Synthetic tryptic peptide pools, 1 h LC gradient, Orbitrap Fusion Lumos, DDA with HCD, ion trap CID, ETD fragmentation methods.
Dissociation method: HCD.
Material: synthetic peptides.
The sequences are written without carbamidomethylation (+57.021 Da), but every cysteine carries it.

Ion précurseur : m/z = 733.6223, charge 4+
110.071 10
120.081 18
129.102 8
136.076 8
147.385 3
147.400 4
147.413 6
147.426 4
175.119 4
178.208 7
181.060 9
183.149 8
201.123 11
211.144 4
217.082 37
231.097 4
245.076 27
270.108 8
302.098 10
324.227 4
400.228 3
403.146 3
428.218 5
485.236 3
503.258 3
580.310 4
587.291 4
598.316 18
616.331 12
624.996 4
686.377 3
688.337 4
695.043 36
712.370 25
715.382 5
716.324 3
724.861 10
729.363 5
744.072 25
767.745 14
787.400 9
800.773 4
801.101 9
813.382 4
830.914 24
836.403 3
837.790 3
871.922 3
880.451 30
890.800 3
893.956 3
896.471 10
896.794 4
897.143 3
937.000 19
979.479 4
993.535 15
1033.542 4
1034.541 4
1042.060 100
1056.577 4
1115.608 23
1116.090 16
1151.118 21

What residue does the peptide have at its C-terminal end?
Arginine, symbol R.

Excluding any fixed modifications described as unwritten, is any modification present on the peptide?
No modification to report.

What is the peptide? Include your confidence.
DEGTEVAFPLLVSHRSQPQQPSQPQR - very high

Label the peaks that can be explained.
175.119 y1, 400.228 y3, 712.370 y6, 787.400 y13^2, 830.914 y14^2, 880.451 y15^2, 937.000 y16^2, 624.996 y16^3, 993.535 y17^2, 1042.060 y18^2, 695.043 y18^3, 1115.608 y19^2, 744.072 y19^3, 1151.118 y20^2, 767.745 y20^3, 800.773 y21^3, 896.471 y24^3, 245.076 b2, 302.098 b3, 403.146 b4, 1033.542 y18-17^2, 217.082 a2, 729.363 prec-17^4, 183.149 internal PL-28, 211.144 internal PL, 231.097 internal TE, 324.227 internal PLL, 110.071 Imm-H, 120.081 Imm-F, 801.101 y21^3 isotope, 896.794 y24^3 isotope, 897.143 y24^3 2nd isotope

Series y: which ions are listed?
y1, y3, y6, y13, y14, y15, y16, y17, y18, y19, y20, y21 and y24.

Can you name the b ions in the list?
b2, b3 and b4.

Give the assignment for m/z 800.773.
The ion y21^3 gives the peak at m/z 800.773; it corresponds to the last 21 residues (VAFPLLVSHRSQPQQPSQPQR), charge 3+.

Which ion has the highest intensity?
Ion y18^2 is the peak at m/z 1042.060: the last 18 residues (PLLVSHRSQPQQPSQPQR), charge 2+.